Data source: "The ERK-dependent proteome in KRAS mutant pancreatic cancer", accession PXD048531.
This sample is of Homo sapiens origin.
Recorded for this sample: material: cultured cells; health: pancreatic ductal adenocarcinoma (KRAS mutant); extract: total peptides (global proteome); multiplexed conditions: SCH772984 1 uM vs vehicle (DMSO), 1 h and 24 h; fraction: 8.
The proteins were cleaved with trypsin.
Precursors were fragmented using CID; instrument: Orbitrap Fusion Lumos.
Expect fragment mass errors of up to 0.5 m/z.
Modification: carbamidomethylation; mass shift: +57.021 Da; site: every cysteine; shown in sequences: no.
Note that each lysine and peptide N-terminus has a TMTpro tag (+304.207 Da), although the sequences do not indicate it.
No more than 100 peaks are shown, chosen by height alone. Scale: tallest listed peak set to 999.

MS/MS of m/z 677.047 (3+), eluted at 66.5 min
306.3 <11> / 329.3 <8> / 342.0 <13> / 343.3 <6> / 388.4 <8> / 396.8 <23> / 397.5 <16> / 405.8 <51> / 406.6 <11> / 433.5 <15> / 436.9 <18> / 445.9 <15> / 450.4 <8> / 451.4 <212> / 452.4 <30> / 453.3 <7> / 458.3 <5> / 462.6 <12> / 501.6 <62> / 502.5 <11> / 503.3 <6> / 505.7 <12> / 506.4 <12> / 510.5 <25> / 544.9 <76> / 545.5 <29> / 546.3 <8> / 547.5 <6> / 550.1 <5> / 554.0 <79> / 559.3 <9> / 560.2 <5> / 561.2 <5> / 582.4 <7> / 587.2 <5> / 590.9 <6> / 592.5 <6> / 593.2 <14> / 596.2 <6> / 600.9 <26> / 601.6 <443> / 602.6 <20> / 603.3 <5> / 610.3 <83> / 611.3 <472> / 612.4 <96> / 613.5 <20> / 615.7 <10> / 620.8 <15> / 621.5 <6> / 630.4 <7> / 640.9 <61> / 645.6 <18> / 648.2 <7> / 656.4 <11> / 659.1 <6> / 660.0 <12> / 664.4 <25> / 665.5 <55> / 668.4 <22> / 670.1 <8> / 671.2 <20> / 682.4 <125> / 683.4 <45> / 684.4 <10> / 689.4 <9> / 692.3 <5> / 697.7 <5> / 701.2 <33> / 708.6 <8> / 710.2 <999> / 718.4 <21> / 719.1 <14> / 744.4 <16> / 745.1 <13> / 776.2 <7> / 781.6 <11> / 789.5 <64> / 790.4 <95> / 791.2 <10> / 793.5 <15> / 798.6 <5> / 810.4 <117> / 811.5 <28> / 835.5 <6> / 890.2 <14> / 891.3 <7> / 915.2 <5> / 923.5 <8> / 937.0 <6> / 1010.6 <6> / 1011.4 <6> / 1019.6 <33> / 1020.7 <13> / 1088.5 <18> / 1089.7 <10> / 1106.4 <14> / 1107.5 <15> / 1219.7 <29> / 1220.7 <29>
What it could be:
1) QIGSVTESLQACK (confidence 0.70)
2) QIGSVTESIQACK (confidence 0.30)
Leucine and isoleucine cannot be told apart here.
Observed mass: 2028.119 Da
Assignments (top candidate): y4++ (405.8), y1 (451.4), y1 isotope (452.4), b7++ (510.5), b8-H2O++ (544.9), b8++ (554.0), b9-H2O++ (601.6), b9++ (610.3), y2 (611.3), y2 isotope (612.4), y3-H2O (664.4), precursor-H2O+++ (671.2), y3 (682.4), y3 isotope (683.4), b11++ (710.2), b5 (789.5), y4 (810.4), y4 isotope (811.5), b7 (1019.6), b7 isotope (1020.7), b9 (1219.7)